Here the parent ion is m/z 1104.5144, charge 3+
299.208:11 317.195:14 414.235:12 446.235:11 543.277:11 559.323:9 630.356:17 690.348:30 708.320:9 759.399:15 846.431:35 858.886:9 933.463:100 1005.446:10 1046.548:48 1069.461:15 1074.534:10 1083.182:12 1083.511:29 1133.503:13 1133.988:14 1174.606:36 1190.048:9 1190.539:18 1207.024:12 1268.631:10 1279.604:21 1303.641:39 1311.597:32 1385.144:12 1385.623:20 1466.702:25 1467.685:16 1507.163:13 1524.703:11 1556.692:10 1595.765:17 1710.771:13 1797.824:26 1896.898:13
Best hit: AKVDEFPLC[Propionamide]GHM[Oxidation]VSDEYEQLSSEALEAAR (99%)
Modifications: propionamide on C9 and oxidation on M12; Molecular formula: C141H219N37O51S2; Theoretical neutral mass: 3310.5122 Da; Precursor mass error: +2.8 ppm; Residues whose order the peaks leave open: A1-K2, P7-C9, G10-H11, A27-R29
Matched peaks:
933.463: y(9)
1046.548: y(10)
1303.641: y(12)
1174.606: y(11)
846.431: y(8)
1311.597: y(23)²⁺
690.348: b(6)
1083.511: precursor-CH4SO³⁺ iso1
1797.824: y(16)
1466.702: y(13)
1595.765: y(14)
630.356: y(6)
759.399: y(7)
1069.461: b(18)²⁺
317.195: y(3)
1133.503: b(19)²⁺
1896.898: y(17)
1507.163: y(26)²⁺
1710.771: y(15)
414.235: b(4)
1083.182: precursor-CH4SO³⁺
1385.144: y(24)²⁺
299.208: b(3)
543.277: b(5)
446.235: y(4)
1524.703: b(27)-H2O²⁺
1074.534: b(9)
1556.692: y(27)²⁺
1268.631: b(11)
559.323: y(5)
858.886: b(15)²⁺
708.320: b(12)²⁺
1190.048: b(20)²⁺

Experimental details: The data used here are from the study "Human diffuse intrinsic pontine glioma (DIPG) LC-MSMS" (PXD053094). Sample origin: Homo sapiens. Conditions of this sample: material: anti-Flag immunoprecipitate from whole-cell lysate; extract: Flag affinity pull-down, SDS-PAGE gel bands. Proteins were cut into peptides with trypsin. Acquisition: HCD on Q Exactive HF.